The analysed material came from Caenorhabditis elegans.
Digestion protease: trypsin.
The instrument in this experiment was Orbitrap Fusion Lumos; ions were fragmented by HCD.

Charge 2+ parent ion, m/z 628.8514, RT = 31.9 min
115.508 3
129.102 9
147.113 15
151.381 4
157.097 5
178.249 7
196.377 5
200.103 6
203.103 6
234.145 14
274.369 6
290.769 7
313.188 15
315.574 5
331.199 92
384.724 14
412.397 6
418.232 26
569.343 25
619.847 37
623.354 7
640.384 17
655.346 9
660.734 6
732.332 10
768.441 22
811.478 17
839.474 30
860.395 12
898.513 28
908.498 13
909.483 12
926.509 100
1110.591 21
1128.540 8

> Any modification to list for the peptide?
No reportable modification.

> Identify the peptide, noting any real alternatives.
  RVALEAQASPSK [near certain]

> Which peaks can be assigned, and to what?
129.10 (y1-18) | 147.11 (y1) | 200.10 (internal AQ) | 234.15 (y2) | 313.19 (y3-18) | 331.20 (y3) | 384.72 (b7^2) | 418.23 (y4) | 569.34 (b5) | 619.85 (precursor-18^2) | 623.35 (b6-17) | 640.38 (b6) | 768.44 (b7) | 811.48 (a8) | 839.47 (b8) | 898.51 (a9) | 908.50 (b9-18) | 909.48 (b9-17) | 926.51 (b9) | 1110.59 (b11)